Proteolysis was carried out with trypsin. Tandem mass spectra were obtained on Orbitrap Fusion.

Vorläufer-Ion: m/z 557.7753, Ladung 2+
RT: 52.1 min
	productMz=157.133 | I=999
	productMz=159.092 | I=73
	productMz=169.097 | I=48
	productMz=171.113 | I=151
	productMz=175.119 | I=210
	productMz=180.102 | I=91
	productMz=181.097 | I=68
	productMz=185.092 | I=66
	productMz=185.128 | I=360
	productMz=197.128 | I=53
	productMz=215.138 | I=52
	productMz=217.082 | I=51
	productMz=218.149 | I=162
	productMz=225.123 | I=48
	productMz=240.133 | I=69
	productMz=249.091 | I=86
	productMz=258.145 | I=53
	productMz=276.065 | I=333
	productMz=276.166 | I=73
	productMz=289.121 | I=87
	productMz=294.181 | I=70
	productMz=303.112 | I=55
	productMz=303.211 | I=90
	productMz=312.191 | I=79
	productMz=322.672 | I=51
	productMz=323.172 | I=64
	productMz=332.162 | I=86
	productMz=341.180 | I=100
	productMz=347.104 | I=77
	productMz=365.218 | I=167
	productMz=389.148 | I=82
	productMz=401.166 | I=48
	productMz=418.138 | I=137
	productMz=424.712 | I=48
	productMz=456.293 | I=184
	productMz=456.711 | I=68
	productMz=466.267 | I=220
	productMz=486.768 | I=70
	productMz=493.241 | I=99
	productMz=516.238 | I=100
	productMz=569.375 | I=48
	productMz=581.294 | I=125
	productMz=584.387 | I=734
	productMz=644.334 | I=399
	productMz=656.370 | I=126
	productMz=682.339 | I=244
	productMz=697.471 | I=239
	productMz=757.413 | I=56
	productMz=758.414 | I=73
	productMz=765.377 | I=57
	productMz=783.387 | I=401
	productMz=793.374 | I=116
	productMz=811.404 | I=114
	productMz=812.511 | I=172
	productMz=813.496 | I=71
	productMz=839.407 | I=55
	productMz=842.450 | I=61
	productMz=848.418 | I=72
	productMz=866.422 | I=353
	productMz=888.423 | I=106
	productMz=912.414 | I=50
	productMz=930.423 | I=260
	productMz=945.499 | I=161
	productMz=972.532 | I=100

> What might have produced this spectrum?
AIM(ox)TTDTFAK
How sure: confident

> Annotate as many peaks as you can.
a2 (157.133); y7 (783.387); b2 (185.128); y8-CH4SO (866.422); y8 (930.423); y6 (682.339); y4 (466.267); y3 (365.218); y2 (218.149); y5 (581.294); b3 (332.162); y8-H2O^2+ (456.711); y7-H2O (765.377); y8-H2O (912.414)
Likely also present: AAC(cam)DLPALRK (2+, m/z 557.80): b3 (303.112); b4 (418.138); y5 (584.387); y6 (697.471); y8 (972.532)